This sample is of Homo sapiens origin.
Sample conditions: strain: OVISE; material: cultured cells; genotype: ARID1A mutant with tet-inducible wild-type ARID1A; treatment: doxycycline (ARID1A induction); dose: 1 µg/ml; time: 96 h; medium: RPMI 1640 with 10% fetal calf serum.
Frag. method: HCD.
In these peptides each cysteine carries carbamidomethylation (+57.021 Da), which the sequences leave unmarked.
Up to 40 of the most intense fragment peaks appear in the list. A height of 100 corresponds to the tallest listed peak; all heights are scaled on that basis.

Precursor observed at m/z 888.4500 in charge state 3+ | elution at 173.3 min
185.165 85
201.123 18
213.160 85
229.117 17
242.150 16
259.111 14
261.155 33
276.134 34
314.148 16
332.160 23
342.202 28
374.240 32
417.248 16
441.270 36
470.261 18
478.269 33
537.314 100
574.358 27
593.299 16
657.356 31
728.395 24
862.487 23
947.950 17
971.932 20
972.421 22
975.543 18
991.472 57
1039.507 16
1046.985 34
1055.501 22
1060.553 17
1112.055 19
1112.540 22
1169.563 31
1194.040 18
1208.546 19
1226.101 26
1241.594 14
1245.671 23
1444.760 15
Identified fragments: 261.16 is y2+ +NK; 374.24 is y3+ +L; 574.36 is y5+ +SI; 1060.55 is y9+; 1245.67 is y11+ +GK; 1444.76 is y13+ +AQ; 947.95 is y17++; 991.47 is y18++ +S; 1055.50 is y19++ +Q; 1112.06 is y20++ +L; 1169.56 is y21++ +D; 1226.10 is y22++ +L; 213.16 is b2+ +VL; 441.27 is b4+ +LD; 1046.99 is y19-NH3++; 185.17 is a2+; 201.12 is internal SI; 229.12 is internal LD; 242.15 is internal LQ; 342.20 is internal LLD; 470.26 is internal LDLQ
Candidates:
  VLLDLQSYDGDAQGKEEIDSILNK, 99%
PTMs: none
Calculated monoisotopic mass: 2662.3338 Da
Explained intensity: 58%
Bond coverage: 12 of 23
Order taken from the database: V1-L2, Y8-D11, A12-Q13, G14-K15, E16-D19, S20-I21, N23-K24